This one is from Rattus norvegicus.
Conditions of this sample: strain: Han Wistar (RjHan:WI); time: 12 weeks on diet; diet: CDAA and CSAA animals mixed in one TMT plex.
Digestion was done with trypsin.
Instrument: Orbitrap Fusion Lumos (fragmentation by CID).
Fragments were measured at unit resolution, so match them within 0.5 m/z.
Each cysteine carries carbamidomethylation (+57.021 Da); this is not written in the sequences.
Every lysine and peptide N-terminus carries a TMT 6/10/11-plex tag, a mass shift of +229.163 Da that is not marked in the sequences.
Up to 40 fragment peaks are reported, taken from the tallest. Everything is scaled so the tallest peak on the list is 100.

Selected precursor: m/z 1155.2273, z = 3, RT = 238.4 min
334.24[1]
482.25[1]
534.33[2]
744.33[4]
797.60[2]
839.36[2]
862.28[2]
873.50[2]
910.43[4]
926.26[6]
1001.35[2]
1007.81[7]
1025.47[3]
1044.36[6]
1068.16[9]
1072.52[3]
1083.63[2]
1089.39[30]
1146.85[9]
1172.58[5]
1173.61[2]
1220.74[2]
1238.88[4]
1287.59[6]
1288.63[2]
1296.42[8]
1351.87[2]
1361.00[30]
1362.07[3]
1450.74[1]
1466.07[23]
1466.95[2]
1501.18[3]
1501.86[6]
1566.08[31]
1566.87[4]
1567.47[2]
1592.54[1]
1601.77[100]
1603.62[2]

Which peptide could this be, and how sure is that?
IEVEQALAHPYLEQYYDPSDEPIAEAPF [0.99]

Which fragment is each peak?
m/z 334.24: y3
m/z 534.33: y5
m/z 744.33: y7
m/z 797.60: b12 2+
m/z 873.50: y8
m/z 926.26: b14 2+
m/z 1007.81: b15 2+
m/z 1068.16: b26 3+
m/z 1083.63: b8
m/z 1089.39: b16 2+
m/z 1146.85: b17 2+
m/z 1172.58: y11
m/z 1173.61: y11 M+1
m/z 1220.74: b9
m/z 1238.88: b19 2+
m/z 1287.59: y12
m/z 1288.63: y12 M+1
m/z 1296.42: b20 2+
m/z 1361.00: b21 2+
m/z 1450.74: y13
m/z 1466.07: b23 2+
m/z 1501.18: b24 2+
m/z 1566.08: b25 2+
m/z 1601.77: b26 2+

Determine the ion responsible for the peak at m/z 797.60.
Ion: b12 2+. m/z: 797.60. Corresponds to the first 12 residues (IEVEQALAHPYL), charge 2+.

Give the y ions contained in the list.
y3, y5, y7, y8, y11, y12 and y13.

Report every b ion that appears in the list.
b8, b9, b12, b14, b15, b16, b17, b19, b20, b21, b23, b24, b25 and b26.